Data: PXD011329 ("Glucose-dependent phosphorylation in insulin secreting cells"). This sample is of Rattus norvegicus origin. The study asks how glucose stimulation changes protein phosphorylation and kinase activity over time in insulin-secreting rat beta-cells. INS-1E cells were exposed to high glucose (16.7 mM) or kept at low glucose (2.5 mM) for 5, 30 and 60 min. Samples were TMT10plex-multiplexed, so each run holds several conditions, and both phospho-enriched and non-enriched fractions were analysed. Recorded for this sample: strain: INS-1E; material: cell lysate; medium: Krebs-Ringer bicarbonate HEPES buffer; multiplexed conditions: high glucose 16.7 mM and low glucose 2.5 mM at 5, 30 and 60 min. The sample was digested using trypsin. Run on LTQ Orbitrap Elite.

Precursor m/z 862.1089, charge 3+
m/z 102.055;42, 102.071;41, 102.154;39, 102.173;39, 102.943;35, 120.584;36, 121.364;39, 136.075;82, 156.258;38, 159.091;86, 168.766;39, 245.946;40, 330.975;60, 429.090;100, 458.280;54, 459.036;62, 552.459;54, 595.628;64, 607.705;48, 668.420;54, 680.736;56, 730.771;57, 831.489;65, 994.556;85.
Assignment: [+229.1629]-VEPLYYWQQTEDDLTVTVR (tentative)
Peak labels:
102.06: immonium E
136.08: immonium Y
159.09: immonium W
458.28: b2
668.42: b4
831.49: b5
994.56: b6